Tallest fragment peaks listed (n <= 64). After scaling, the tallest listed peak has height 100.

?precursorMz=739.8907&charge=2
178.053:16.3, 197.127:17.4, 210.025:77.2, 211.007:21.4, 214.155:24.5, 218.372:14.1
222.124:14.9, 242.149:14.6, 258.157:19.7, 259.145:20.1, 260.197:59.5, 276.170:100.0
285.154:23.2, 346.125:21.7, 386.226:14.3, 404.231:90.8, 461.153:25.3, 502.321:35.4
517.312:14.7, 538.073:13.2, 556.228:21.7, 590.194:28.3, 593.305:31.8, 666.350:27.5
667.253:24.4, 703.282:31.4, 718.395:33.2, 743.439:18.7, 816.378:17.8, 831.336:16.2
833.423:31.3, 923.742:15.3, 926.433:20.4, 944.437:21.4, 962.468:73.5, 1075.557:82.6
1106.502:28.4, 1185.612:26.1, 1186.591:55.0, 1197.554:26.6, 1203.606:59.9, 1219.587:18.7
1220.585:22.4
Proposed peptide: FKQIEDSEEIIK
Assignment confidence: near certain, 99%
Share of listed intensity explained: 68%; Backbone bonds with an ion: 9 of 11; Neutral mass: 1477.767 Da
Peaks accounted for:
m/z 260.197: y2
m/z 502.321: y4
m/z 718.395: y6
m/z 833.423: y7
m/z 962.468: y8
m/z 1075.557: y9
m/z 1203.606: y10
m/z 666.350: y11²⁺
m/z 276.170: b2
m/z 404.231: b3
m/z 517.312: b4
m/z 1106.502: b9
m/z 1219.587: b10
m/z 1185.612: y10-H2O
m/z 1186.591: y10-NH3
m/z 593.305: y10-H2O²⁺
m/z 258.157: b2-H2O
m/z 259.145: b2-NH3
m/z 386.226: b3-H2O
m/z 214.155: internal-QI-CO
m/z 242.149: internal-QI
m/z 346.125: internal-SEE
m/z 461.153: internal-EDSE
m/z 1220.585: b10+i

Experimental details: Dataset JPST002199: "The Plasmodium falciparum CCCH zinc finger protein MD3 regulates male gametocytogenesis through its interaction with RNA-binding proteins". Sample details: organism: Plasmodium falciparum. The sample was digested using trypsin. Acquired with HCD fragmentation.